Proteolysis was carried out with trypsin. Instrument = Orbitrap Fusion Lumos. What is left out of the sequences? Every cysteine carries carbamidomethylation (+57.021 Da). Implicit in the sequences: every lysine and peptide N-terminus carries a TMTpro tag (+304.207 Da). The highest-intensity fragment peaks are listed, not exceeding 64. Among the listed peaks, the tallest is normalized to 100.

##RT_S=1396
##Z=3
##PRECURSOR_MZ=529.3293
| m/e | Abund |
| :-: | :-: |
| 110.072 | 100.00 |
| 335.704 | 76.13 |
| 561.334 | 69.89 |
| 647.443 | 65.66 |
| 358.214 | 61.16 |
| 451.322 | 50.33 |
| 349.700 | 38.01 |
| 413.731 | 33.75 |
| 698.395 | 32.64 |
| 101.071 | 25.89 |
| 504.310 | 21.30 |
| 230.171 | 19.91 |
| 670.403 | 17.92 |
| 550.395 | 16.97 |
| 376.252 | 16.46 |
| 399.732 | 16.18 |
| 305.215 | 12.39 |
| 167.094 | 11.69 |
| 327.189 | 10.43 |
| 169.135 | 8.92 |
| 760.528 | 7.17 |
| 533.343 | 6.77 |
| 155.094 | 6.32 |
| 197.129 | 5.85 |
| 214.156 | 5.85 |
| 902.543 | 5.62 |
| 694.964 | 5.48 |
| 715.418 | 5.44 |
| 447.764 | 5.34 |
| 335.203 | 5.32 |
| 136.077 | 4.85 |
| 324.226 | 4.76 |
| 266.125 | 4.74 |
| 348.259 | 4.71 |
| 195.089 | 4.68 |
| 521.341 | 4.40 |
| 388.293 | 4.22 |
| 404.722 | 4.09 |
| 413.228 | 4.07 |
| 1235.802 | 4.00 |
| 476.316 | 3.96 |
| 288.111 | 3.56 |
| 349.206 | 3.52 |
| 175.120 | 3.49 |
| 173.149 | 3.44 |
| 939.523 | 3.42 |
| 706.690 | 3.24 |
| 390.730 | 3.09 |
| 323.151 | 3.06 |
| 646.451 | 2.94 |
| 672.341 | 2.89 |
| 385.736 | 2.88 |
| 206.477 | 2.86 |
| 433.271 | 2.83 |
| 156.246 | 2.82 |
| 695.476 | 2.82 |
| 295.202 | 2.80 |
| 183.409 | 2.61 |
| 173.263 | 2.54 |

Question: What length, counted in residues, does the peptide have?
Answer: Its length is 9 residues.

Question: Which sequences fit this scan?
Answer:
* AQGHQLPVK | very high

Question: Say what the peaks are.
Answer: y1 +K (451.32), y2 +V (550.40), y3 +P (647.44), y3 2+ (324.23), y4 +L (760.53), b1 +A (376.25), b2 +Q (504.31), b3 +G (561.33), b4 +H (698.40), b4 2+ (349.70), b5 2+ +Q (413.73), b5-H2O 2+ (404.72), a1 (348.26), a2 (476.32), a3 (533.34), a4 (670.40), int. GH-CO (167.09), int. PV-CO (169.14), int. GH (195.09), int. PV (197.13), int. HQ (266.13), imm(Q) (101.07), imm(H) (110.07), whole tag (305.22)

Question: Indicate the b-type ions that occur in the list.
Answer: b1, b2, b3, b4 and b5.

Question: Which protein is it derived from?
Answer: Protein DENND6B (Dennd6b, Q9D9V7), residues 548 to 556.